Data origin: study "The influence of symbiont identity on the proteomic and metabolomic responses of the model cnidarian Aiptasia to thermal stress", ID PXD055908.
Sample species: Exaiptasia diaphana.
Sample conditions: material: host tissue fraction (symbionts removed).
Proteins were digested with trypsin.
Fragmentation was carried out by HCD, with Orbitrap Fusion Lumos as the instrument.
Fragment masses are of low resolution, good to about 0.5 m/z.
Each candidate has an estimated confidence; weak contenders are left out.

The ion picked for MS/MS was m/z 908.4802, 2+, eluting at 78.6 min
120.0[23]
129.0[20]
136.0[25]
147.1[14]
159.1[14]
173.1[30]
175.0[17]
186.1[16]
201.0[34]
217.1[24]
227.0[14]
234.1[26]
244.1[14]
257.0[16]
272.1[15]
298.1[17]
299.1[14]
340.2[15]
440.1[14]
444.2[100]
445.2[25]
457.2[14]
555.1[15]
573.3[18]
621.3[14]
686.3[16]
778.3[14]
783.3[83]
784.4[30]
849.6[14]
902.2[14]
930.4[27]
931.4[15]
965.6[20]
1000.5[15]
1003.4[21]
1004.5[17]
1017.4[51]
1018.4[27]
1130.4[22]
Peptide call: SLANANDISFPLEPLSK 99%
PTMs: none
Calculated mass: 1814.9414 Da
Cleavages seen: 11 of 16
Source protein: Cyclin-like domain-containing protein (A0A913WRV7)
Protein's organism: Exaiptasia diaphana
Order not shown by the fragments: S1-L2, N4-A5, N6-I8, P14-L15
Ions assigned: imm(F) at 120.0, y1-H2O at 129.0, y1 at 147.1, a2 at 173.1, b2 at 201.0, y2-NH3 at 217.1, y2 at 234.1, a3 at 244.1, b3 at 272.1, b5-NH3 at 440.1, y4 at 444.2, y4 isotope at 445.2, b5 at 457.2, y5-H2O at 555.1, y5 at 573.3, y6 or b7 at 686.3, y7 at 783.3, y7 isotope at 784.4, y8 at 930.4, y8 isotope at 931.4, y9-NH3 at 1000.5, y9 at 1017.4, y9 isotope at 1018.4, b11 at 1130.4